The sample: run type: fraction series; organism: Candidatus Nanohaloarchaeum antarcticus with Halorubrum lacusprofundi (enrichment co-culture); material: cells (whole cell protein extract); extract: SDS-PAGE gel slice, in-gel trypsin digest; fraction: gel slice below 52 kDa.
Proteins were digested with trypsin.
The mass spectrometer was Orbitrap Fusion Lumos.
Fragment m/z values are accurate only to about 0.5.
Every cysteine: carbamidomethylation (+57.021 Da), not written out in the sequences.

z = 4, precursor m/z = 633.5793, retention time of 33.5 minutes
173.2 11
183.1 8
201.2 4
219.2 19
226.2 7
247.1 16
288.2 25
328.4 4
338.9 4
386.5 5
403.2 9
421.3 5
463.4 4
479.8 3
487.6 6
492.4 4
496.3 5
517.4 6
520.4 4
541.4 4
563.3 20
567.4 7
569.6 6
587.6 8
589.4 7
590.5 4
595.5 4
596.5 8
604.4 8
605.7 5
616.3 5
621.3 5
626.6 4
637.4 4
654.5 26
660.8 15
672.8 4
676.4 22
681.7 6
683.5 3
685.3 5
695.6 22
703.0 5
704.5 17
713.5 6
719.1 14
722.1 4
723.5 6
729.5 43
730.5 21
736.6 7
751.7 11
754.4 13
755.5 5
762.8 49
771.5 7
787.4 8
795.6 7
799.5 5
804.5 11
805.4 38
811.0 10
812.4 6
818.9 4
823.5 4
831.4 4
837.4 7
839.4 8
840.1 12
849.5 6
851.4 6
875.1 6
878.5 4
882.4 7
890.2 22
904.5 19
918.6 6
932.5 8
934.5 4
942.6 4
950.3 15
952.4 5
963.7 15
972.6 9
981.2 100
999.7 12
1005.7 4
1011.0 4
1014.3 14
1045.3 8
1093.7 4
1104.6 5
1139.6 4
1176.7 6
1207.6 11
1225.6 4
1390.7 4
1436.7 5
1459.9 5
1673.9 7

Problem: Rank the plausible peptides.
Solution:
  FVVPKPGEGPSPEAQEKGFFDLR	99%

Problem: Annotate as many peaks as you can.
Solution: {"219.2": "a2", "247.1": "b2", "288.2": "y2", "403.2": "y3", "654.5": "y18+++", "719.1": "y12++", "729.5": "y20+++", "754.4": "y6", "755.5": "y6 13C", "762.8": "y13++ or y21+++", "811.0": "y14++", "837.4": "b8-NH3", "839.4": "y15++", "882.4": "y7", "932.5": "y17++", "981.2": "y18++", "1045.3": "y19++", "1093.7": "y20++", "1139.6": "y9", "1436.7": "y12"}

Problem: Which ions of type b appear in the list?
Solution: b2.